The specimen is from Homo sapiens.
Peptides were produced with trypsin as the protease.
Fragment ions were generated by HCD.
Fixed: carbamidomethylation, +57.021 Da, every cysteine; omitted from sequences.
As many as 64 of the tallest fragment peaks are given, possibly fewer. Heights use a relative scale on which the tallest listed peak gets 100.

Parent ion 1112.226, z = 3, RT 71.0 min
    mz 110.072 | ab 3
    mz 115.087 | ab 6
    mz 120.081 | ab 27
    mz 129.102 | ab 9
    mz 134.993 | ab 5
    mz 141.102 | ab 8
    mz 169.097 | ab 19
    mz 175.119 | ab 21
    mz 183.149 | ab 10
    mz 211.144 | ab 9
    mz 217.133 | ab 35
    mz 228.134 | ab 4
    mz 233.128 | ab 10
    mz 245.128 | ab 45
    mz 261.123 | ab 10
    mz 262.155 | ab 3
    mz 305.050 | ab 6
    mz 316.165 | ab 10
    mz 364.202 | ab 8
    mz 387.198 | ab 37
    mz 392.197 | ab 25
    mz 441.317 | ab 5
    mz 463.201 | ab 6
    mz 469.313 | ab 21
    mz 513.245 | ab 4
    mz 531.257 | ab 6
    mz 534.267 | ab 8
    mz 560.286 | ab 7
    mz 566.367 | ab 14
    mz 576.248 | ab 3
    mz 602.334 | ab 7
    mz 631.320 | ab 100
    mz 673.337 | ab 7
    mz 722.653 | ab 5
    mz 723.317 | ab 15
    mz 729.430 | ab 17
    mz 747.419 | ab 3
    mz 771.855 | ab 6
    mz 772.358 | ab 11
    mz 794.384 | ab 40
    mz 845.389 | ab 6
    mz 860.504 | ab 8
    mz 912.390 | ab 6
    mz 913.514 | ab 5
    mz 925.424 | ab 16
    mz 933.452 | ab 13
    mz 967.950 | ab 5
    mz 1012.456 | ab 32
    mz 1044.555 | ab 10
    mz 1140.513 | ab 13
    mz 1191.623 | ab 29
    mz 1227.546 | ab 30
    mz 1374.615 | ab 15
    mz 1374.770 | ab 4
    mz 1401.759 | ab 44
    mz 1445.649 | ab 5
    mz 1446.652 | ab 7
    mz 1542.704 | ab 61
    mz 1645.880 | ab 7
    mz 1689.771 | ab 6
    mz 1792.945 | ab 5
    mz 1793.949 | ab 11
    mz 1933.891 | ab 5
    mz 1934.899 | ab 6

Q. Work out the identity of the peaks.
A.
y1	175.119
y3	387.198
y4	534.267
y5	631.320
y5 2+	316.165
y6	794.384
y7	925.424
y8	1012.456
y9	1140.513
y10	1227.546
y11	1374.615
y12	1445.649
y13	1542.704
y13 2+	771.855
y14	1689.771
y14 2+	845.389
y16	1933.891
b5	469.313
b6	566.367
b7	729.430
b9	913.514
b10	1044.555
b11	1191.623
b13	1401.759
b15	1645.880
b16	1792.945
b2-NH3	211.144
a5	441.317
internal-PA-CO	141.102
internal-PA	169.097
internal-FP-CO	217.133
internal-VGA	228.134
internal-PY-CO	233.128
internal-FP	245.128
internal-PY	261.123
internal-PFF	392.197
internal-PSMF	463.201
internal-PAFSQ	531.257
internal-PFFPA	560.286
internal-PYPSM	576.248
internal-PLPFF	602.334
internal-PSMFPL	673.337
internal-PYPSMF	723.317
imm F	120.081
y13 2+ isotope	772.358
y12 isotope	1446.652
y16 isotope	1934.899

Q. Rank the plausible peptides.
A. KVGALPYPSMFPLPFFPAFSQSMYPFPDR
How sure: very high

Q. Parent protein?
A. Histone-lysine N-methyltransferase MECOM (MECOM, Q03112), residues 685 to 713.

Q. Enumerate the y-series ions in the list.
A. y1, y3, y4, y5, y6, y7, y8, y9, y10, y11, y12, y13, y14 and y16.

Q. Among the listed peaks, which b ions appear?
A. b5, b6, b7, b9, b10, b11, b13, b15 and b16.

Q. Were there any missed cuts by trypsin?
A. 1 altogether: after K1.